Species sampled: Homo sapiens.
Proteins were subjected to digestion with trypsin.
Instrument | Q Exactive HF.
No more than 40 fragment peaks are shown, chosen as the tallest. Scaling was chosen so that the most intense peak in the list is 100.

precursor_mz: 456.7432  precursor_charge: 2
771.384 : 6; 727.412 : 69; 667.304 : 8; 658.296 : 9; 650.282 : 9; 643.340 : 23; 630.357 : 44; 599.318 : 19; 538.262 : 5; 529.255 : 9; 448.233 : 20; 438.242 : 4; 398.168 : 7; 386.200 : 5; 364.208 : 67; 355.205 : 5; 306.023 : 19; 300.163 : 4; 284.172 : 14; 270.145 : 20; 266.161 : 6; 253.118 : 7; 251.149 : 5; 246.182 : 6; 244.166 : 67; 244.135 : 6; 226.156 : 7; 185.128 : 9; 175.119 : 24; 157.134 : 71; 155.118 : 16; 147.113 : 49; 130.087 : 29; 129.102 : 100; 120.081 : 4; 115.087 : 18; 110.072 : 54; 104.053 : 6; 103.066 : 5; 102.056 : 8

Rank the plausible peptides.
* (+26)-KDPGNEVK - 0.90

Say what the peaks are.
y1	147.113
y2	246.182
y6	643.340
b1	155.118
b2	270.145
b5	538.262
b6	667.304
y1-18	129.102
y1-17	130.087
b2-17	253.118
b6-17	650.282
precursor-17^2+	448.233
PGNE internal	398.168
Imm-E	102.056

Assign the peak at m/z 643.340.
That peak, m/z 643.340, is y6: the last 6 residues (PGNEVK), charge 1+.

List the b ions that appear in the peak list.
b1, b2, b5 and b6.

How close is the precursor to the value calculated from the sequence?
Calculation gives m/z 456.7429, hence an error of +0.7 ppm.